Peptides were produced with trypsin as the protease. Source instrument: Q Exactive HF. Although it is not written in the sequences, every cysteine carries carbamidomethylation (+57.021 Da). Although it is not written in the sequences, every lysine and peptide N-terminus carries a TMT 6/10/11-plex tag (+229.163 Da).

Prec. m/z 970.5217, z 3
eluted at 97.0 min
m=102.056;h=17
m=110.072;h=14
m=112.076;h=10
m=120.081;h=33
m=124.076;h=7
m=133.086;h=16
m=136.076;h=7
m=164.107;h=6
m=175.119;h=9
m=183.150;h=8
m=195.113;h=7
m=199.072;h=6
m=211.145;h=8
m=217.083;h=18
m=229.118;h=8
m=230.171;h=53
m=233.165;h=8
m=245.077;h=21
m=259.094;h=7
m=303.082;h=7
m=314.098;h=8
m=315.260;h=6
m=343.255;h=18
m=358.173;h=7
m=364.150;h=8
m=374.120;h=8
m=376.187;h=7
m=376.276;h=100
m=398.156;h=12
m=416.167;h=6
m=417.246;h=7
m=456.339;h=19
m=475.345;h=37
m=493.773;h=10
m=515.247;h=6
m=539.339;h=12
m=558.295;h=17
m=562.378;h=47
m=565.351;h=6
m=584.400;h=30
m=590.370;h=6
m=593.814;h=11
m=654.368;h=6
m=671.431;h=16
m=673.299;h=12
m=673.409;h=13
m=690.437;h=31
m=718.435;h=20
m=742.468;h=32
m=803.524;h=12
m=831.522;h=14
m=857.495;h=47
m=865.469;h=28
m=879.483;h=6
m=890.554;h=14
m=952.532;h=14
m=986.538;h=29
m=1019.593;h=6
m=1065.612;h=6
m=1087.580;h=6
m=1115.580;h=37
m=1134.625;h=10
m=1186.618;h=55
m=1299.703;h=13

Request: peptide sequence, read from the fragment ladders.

Precursor: m/z 970.5217; charge: 3+; neutral mass: 2908.543 Da.

y ions, from the C-terminus, starting at water plus a proton (19.018):
y1 376.276: +357.258 = K(+229.16)
y2 475.345: +99.069 = V
y3 562.378: +87.033 = S
y4 690.437: +128.059 = Q
y5 803.524: +113.087 = L/I
y6 890.554: +87.030 = S
y7 1019.593: +129.039 = E
y8 1134.625: +115.032 = D
The last y ion falls 1774.93 short of MH+, which corresponds to an unread stretch

b ladder (N-terminus first), start = proton (1.007):
b1 343.255: +342.248 = L/I with the terminal +229.16
b2 456.339: +113.084 = L/I
b3 584.400: +128.061 = Q
b4 671.431: +87.031 = S
b5 742.468: +71.037 = A
b6 857.495: +115.027 = D
b7 986.538: +129.043 = E
b8 1115.580: +129.042 = E
b9 1186.618: +71.038 = A
b10 1299.703: +113.085 = L/I

Between the cleavages of b 1299.703 and y 1134.625, by the precursor mass: 476.23 = an unread stretch

Together the steps give LLQSADEEAL(476.23 Da)DESLQSVK, with each open stretch written as its mass. Leu and Ile weigh the same, so both are written L.

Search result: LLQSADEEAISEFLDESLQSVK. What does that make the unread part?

SEFL weighs 476.227, for the gap of 476.23.
Total: 2908.532 Da calculated, 2908.543 Da from the precursor.

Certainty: 99%
Explained peaks: 102.056: E immonium, 120.081: F immonium, 199.072: internal-SE-H2O, 217.083: internal-SE, 229.118: internal-LD, 230.171: whole tag, 245.077: internal-DE, 259.094: internal-EE, 315.260: a(1), 343.255: b(1), 364.150: internal-SEF, 374.120: internal-DEE, 376.187: internal-FLD, 376.276: y(1), 456.339: b(2), 475.345: y(2), 562.378: y(3), 584.400: b(3), 671.431: b(4), 673.409: y(4)-NH3, 690.437: y(4), 742.468: b(5), 803.524: y(5), 857.495: b(6), 890.554: y(6), 986.538: b(7), 1019.593: y(7), 1087.580: a(8), 1115.580: b(8), 1134.625: y(8), 1186.618: b(9), 1299.703: b(10)